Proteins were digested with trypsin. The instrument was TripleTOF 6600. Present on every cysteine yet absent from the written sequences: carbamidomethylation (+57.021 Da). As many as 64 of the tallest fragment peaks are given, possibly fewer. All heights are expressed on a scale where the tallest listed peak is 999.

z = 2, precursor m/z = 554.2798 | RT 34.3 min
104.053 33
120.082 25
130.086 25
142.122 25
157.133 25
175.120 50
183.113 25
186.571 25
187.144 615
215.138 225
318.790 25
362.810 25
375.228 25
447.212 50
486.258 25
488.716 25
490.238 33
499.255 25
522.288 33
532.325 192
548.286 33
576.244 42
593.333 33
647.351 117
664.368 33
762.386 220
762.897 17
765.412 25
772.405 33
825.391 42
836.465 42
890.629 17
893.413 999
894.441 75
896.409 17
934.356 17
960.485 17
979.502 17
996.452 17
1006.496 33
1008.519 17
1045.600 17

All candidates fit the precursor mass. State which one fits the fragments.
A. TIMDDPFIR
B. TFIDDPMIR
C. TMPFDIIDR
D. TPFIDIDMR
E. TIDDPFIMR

Candidate A. b and y ion matches: 9 for A, 2 for B, 2 for C, 3 for D and 5 for E.

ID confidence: high
Explained peaks: 893.413 [y7], 187.144 [a2], 215.138 [b2], 762.386 [y6], 532.325 [y4], 647.351 [y5], 175.120 [y1], 447.212 [y7^2], 576.244 [b5], 104.053 [immonium M], 1006.496 [y8], 120.082 [immonium F]